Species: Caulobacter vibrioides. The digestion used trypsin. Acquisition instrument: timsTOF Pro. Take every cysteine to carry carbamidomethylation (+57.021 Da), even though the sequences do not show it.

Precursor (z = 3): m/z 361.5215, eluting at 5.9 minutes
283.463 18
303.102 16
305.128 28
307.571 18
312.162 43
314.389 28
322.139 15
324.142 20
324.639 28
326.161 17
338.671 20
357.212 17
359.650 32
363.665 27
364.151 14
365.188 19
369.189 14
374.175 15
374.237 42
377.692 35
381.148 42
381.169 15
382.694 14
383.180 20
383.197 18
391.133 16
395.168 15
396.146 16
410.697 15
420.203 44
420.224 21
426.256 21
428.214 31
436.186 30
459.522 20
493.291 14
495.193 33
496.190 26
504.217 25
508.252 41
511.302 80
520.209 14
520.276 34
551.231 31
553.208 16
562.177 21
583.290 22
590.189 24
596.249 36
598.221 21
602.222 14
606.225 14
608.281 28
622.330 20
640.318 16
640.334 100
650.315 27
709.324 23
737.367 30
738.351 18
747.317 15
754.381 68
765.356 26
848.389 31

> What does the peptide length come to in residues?
Residues: 9.

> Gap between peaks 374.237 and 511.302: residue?
The peaks are 137.065 apart, matching histidine (H) with residue mass 137.059.

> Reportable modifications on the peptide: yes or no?
The answer is no.

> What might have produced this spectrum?
NITNEHNIK
Estimated confidence: 99%

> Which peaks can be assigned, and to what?
312.162: y5-NH3++; 357.212: y3-NH3; 365.188: int. HNI; 374.237: y3; 377.692: y6++; 381.148: int. NEH; 428.214: y7++; 495.193: int. NEHN; 511.302: y4; 622.330: y5-H2O; 640.334: y5; 709.324: b6; 737.367: y6-NH3; 754.381: y6

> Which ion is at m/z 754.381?
Identity of m/z 754.381: y6 - the last 6 residues (NEHNIK), charge 1+.

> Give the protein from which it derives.
TonB-dependent receptor (CC_1970, Q9A6W2), residues 747 to 755.